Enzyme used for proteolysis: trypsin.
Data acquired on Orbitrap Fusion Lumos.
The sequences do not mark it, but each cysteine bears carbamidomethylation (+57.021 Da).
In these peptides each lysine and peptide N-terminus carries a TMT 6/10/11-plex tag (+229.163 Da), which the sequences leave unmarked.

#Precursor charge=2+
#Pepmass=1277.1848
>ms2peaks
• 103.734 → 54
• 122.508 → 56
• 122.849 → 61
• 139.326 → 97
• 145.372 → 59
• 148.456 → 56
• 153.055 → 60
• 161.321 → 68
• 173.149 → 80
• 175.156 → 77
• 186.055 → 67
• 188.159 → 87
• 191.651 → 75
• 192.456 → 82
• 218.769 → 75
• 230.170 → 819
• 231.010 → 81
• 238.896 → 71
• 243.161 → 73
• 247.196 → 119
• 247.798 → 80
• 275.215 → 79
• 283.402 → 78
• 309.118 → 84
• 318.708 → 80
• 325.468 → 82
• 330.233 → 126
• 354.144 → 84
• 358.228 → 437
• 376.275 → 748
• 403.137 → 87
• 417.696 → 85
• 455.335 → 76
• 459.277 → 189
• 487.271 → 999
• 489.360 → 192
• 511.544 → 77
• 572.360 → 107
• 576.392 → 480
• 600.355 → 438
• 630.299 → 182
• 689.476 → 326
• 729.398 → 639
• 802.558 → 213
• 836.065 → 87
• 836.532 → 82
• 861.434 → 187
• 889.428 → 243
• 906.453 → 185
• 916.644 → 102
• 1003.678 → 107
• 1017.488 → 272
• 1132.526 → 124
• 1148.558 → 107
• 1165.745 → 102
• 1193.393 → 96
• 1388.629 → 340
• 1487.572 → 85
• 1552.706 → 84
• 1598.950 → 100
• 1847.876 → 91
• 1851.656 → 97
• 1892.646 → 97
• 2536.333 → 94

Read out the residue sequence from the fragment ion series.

The 2+ precursor at m/z 1277.1848 corresponds to a neutral mass of 2552.355 Da.

Here is the y series, read from the C-terminus and starting from water plus a proton (19.018):
y1 376.275: +357.257 = K(+229.16)
y2 489.360: +113.085 = L/I
y3 576.392: +87.032 = S
y4 689.476: +113.084 = L/I
y5 802.558: +113.082 = L/I
y? 1165.745: +363.187 = a gap, left open
Last y ion to MH+: 1387.62 = a gap, left open

Series: b; read from: N-terminus; start: a proton (1.007):
b1 358.228: +357.221 = Q with the terminal +229.16
b2 487.271: +129.043 = E
b3 600.355: +113.084 = L/I
b4 729.398: +129.043 = E
b5 889.428: +160.030 = C(+57.02)
b6 1017.488: +128.060 = Q
b? 1388.629: +371.141 = a gap, left open

Sequence with mass gaps: QELECQ[gap 371.141][gap 363.187]LLSLK. L = Leu or Ile.

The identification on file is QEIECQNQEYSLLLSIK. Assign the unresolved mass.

371.141 = NQE (calculated 371.144)
363.187 = YSL (calculated 363.179)
Peptide mass: 2552.356 Da (calculated).

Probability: 0.99
Explained peaks: 230.170 -> whole tag; 330.233 -> a1; 358.228 -> b1; 376.275 -> y1; 403.137 -> internal-CQN; 459.277 -> a2; 487.271 -> b2; 489.360 -> y2; 572.360 -> a3; 576.392 -> y3; 600.355 -> b3; 689.476 -> y4; 729.398 -> b4; 802.558 -> y5; 861.434 -> a5; 889.428 -> b5; 1017.488 -> b6; 1165.745 -> y8; 1388.629 -> b9; 1847.876 -> b13-NH3